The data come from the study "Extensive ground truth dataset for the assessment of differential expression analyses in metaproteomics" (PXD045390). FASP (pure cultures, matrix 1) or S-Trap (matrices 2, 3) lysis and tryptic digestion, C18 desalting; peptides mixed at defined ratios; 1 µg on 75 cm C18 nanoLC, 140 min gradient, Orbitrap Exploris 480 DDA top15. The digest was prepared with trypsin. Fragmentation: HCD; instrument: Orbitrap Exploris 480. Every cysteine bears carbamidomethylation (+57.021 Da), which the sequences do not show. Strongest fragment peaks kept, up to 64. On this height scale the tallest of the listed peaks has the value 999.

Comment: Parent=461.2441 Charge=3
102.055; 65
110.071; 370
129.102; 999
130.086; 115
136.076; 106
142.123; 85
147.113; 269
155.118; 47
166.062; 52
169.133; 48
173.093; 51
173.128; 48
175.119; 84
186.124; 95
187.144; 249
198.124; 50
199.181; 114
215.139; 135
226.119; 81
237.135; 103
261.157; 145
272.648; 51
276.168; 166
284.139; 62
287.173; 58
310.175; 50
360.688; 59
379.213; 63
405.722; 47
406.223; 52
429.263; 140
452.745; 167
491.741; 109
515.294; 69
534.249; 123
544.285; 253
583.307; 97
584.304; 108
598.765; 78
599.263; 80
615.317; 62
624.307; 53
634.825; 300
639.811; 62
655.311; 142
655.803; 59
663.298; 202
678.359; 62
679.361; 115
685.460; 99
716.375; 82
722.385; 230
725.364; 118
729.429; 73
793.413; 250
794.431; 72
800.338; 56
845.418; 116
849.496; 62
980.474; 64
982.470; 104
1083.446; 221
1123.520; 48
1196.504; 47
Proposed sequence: LTGKHETAPWNK, very strong, 99%
Formula: C62H96N18O18; Theoretical neutral mass: 1380.7150 Da; Matched intensity: 45%; Bonds covered: 8 of 11; Order not shown by the fragments: G3-K4, T7-A8, P9-W10
Ion assignments:
102.055; 65 E immonium
110.071; 370 H immonium
129.102; 999 y1-H2O
130.086; 115 y1-NH3
136.076; 106 none
142.123; 85 none
147.113; 269 y1
155.118; 47 none
166.062; 52 none
169.133; 48 none
173.093; 51 none
173.128; 48 none
175.119; 84 none
186.124; 95 none
187.144; 249 a2
198.124; 50 none
199.181; 114 none
215.139; 135 b2
226.119; 81 none
237.135; 103 none
261.157; 145 y2
272.648; 51 y4 2+
276.168; 166 none
284.139; 62 none
287.173; 58 int(TGK)
310.175; 50 none
360.688; 59 none
379.213; 63 none
405.722; 47 none
406.223; 52 none
429.263; 140 none
452.745; 167 none
491.741; 109 y8 2+
515.294; 69 none
534.249; 123 none
544.285; 253 y4
583.307; 97 none
584.304; 108 y10 2+
598.765; 78 none
599.263; 80 none
615.317; 62 none
624.307; 53 none
634.825; 300 y11 2+
639.811; 62 none
655.311; 142 none
655.803; 59 none
663.298; 202 none
678.359; 62 none
679.361; 115 none
685.460; 99 none
716.375; 82 y6
722.385; 230 none
725.364; 118 none
729.429; 73 none
793.413; 250 none
794.431; 72 none
800.338; 56 none
845.418; 116 y7
849.496; 62 none
980.474; 64 none
982.470; 104 y8
1083.446; 221 none
1123.520; 48 none
1196.504; 47 none